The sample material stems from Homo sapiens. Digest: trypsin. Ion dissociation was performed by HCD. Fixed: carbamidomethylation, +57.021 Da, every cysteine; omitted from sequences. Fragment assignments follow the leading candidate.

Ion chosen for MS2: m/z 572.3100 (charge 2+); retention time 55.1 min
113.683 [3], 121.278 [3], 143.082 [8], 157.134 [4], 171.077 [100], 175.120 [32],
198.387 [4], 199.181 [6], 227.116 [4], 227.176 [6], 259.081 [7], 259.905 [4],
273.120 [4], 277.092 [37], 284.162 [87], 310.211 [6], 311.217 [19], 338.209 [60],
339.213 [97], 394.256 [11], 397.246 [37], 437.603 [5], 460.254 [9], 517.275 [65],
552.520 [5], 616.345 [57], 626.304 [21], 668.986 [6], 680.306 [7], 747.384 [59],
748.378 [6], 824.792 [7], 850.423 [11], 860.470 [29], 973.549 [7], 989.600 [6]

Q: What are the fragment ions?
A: 171.08 is b1, 284.16 is b2, 517.28 is y5, 747.38 is y7, 616.35 is y6, 397.25 is b3, 175.12 is y1, 860.47 is y8, 460.25 is y4, 143.08 is a1, 973.55 is y9, 199.18 is internal LL-CO, 227.18 is internal LL, 273.12 is y2-NH3

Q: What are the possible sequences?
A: (ac)-QLLMVGGLDR (90%)